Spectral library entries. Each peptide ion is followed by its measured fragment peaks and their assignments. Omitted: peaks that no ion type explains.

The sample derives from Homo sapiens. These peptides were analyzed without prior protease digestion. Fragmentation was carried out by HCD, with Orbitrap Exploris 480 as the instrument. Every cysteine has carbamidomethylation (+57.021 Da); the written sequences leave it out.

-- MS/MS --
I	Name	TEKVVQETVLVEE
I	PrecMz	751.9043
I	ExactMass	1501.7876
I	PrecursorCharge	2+
#m/z,height,assignment
130.050,11,y1-H2O
148.061,19,y1
173.129,3,internal-TV-CO
185.165,16,internal-VL-CO
201.123,19,internal-TV
203.103,5,a2
213.088,7,b2-H2O
213.160,15,internal-VL
228.134,3,internal-VQ
229.119,31,internal-VE
231.097,8,b2
258.109,4,internal-QE
259.093,100,y2-H2O
277.103,21,y2
314.209,4,internal-TVL
342.205,4,internal-LVE
376.172,10,y3
443.251,3,internal-ETVL
449.238,36,b8-H2O++
458.249,29,b8++
489.257,4,y4
498.772,27,b9-H2O++
557.330,16,b5
564.324,4,b10++
685.392,11,b6
814.435,10,b7
897.474,24,b8-H2O
898.461,9,b8-NH3
915.479,20,b8
986.551,6,a9
996.541,18,b9-H2O
997.528,8,b9-NH3
1014.548,43,b9
1109.616,10,b10-H2O
1127.633,31,b10
1226.715,7,b11
ID confidence: high